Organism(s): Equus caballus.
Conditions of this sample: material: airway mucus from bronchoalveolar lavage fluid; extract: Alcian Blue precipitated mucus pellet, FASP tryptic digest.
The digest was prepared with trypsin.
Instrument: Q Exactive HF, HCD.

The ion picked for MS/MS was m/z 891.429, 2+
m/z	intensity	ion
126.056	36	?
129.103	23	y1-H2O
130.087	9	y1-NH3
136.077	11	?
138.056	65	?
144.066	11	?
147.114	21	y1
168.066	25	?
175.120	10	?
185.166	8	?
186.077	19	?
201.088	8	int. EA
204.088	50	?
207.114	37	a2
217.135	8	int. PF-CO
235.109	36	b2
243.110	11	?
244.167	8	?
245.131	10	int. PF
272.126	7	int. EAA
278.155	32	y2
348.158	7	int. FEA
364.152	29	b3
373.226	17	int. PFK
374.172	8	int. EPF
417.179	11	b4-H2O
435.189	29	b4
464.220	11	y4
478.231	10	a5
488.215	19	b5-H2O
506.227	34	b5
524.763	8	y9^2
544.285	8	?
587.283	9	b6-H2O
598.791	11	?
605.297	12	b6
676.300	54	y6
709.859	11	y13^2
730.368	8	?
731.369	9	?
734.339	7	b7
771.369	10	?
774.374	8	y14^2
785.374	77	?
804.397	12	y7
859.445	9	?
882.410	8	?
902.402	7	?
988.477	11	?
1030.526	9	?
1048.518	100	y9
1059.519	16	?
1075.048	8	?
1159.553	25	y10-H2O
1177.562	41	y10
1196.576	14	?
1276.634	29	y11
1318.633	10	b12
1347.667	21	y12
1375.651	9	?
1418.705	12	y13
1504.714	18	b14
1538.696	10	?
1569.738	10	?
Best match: SFEAAVEPFKPDADMK
How sure: 99%
Other contenders: none close
Chemical formula: C80H120N18O26S
Cleavages seen: 11 of 15
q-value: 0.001
Termini: one end was not made by the enzyme
Residues the ladder does not order: S1-F2, P8-F9, P11-D12, A13-D14